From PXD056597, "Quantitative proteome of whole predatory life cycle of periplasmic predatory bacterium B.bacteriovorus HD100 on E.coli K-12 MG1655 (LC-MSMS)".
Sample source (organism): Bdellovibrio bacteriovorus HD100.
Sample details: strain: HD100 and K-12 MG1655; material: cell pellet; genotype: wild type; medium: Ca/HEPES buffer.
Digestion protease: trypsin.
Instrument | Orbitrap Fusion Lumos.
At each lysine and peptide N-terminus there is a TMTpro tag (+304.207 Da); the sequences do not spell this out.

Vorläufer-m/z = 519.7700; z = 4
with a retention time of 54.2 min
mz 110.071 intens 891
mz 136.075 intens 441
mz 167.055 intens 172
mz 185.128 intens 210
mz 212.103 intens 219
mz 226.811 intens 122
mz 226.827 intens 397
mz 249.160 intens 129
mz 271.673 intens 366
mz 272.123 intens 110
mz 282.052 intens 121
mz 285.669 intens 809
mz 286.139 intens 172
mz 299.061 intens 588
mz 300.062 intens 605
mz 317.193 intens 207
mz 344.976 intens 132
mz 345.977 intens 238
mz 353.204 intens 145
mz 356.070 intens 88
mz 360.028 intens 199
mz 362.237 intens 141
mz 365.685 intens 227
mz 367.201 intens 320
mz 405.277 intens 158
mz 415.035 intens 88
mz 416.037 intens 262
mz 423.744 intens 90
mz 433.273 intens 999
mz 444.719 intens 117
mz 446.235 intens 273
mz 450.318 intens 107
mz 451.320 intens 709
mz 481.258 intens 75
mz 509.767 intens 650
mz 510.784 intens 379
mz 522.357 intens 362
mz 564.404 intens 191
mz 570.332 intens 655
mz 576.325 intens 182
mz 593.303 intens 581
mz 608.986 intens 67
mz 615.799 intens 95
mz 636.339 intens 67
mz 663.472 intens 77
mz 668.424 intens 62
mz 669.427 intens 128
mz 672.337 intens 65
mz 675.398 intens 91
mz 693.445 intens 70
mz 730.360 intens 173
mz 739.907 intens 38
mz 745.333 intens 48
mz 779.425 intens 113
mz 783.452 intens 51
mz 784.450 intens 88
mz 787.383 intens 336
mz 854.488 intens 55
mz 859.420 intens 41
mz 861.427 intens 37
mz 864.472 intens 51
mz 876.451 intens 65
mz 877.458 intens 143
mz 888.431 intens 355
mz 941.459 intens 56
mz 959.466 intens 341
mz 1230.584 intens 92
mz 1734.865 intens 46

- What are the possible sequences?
  1. GAHYLGDVATGHFEAAR (prob. 99%)

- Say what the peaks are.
  433.273 = b2 | 110.071 = immonium H | 285.669 = b3^2+ | 570.332 = b3 | 509.767 = b7^2+ | 593.303 = y5 | 136.075 = immonium Y | 888.431 = y8 | 959.466 = y9 | 787.383 = y7 | 367.201 = b4^2+ | 446.235 = y4 | 365.685 = y6^2+ | 317.193 = y3 | 730.360 = y6 | 286.139 = LGD internal | 405.277 = a2 | 362.237 = b1 | 444.719 = y8^2+ | 272.123 = GDV internal | 615.799 = y12^2+ | 1230.584 = y12 | 423.744 = b5^2+ | 636.339 = b10-H2O^2+ | 672.337 = y13^2+ | 941.459 = y9-H2O

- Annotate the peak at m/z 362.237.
  That peak, m/z 362.237, is b1: the first residue (G), charge 1+.

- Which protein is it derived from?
  Cysteine desulfurase (csdB, Q6MRA3), residues 60 to 76.